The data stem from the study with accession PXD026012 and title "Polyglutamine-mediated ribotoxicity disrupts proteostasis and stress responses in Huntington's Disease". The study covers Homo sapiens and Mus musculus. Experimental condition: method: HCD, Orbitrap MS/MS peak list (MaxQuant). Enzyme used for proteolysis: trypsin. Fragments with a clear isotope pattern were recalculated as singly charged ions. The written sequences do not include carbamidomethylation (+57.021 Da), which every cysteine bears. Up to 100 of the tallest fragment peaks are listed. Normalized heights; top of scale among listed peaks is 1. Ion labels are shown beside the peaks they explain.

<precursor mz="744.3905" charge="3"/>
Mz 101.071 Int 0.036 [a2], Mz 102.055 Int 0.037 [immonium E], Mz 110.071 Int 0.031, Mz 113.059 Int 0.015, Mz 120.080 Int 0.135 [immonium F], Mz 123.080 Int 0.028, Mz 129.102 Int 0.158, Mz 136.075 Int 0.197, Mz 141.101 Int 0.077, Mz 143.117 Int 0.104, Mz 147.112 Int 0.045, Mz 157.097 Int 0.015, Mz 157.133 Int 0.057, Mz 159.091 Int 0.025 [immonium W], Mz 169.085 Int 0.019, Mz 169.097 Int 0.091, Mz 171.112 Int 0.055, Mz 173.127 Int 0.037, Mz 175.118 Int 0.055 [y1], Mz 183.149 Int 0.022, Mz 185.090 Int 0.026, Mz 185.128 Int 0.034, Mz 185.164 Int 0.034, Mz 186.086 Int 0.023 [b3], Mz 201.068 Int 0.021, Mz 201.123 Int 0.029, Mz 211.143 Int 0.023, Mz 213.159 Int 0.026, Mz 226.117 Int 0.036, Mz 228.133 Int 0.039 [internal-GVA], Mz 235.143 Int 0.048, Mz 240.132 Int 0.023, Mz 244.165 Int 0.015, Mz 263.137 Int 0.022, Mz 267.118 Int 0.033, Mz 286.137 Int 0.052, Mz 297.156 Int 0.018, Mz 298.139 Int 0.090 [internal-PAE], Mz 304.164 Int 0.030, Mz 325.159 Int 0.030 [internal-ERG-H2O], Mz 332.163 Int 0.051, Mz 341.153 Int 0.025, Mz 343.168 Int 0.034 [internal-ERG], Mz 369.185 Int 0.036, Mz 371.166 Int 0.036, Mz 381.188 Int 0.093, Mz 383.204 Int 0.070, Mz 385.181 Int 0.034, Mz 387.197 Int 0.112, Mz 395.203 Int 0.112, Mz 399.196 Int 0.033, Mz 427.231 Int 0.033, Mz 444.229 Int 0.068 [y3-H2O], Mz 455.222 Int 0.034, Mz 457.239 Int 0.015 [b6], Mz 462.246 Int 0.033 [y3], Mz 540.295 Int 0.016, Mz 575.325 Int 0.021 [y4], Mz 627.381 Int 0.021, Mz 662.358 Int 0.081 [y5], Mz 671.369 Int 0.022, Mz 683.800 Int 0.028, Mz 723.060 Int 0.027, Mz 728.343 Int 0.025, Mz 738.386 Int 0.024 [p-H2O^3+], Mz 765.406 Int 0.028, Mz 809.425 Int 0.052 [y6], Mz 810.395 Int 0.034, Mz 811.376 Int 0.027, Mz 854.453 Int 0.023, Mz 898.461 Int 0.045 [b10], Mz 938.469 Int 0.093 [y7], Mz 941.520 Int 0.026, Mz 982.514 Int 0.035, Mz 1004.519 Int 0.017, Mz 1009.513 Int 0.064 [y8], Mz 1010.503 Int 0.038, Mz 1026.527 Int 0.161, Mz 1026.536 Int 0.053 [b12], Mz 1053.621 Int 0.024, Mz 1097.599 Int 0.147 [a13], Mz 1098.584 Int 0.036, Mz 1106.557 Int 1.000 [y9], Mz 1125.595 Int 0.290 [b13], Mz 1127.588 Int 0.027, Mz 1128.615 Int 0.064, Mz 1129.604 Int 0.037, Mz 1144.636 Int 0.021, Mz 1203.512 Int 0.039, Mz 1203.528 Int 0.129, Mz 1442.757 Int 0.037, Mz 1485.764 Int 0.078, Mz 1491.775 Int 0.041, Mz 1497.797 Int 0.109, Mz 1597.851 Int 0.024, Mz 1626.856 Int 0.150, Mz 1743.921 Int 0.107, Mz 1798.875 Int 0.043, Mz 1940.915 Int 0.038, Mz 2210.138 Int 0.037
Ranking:
#1 AGGTGLERGVAGVPAEFSIWTR, 99%
Formula: C99H155N29O30
Theoretical neutral mass: 2230.1495 Da
Backbone bonds with an ion: 12 of 21
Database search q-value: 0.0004
Order taken from the database: A1-G3, T4-L6, E7-V10, A11-G12, W20-T21